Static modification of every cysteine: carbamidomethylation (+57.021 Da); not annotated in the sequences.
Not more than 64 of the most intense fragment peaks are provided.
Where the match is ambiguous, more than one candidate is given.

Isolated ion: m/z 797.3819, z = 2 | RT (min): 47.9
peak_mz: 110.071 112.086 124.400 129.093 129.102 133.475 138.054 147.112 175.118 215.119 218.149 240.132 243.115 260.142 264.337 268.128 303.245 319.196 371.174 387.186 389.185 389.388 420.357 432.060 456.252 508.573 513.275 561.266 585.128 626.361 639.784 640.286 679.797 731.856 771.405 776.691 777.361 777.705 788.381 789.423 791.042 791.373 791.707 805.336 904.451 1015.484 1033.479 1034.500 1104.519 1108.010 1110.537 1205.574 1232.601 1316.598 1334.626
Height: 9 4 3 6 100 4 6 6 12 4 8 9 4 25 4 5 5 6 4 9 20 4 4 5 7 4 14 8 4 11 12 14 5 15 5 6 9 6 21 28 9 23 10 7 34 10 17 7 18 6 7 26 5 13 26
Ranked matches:
* MKETAEN(+0.98)YLGHTAK, near certain
Mods: deamidation on N7
Molecular formula: C68H108N18O24S
Error: -0.8 ppm
Cleavages seen: 13 of 13
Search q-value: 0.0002
Observed mass: 1592.749 Da
Residues whose order the peaks leave open: none
What each peak is: 110.071 imm H, 129.102 y1-H2O, 147.112 y1, 218.149 y2, 243.115 b2-NH3, 260.142 b2, 319.196 y3, 371.174 b3-H2O, 389.185 b3, 456.252 y4, 513.275 y5, 561.266 b5, 626.361 y6, 679.797 b12-H2O^2+, 731.856 y13^2+, 771.405 y7-H2O, 788.381 prec-H2O^2+, 789.423 y7, 805.336 b7, 904.451 y8, 1015.484 y9-H2O, 1033.479 y9, 1104.519 y10, 1205.574 y11, 1316.598 y12-H2O, 1334.626 y12

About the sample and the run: The study's record names Homo sapiens and Mus musculus. Peptides were generated by digestion with trypsin. Instrument of acquisition: Q Exactive.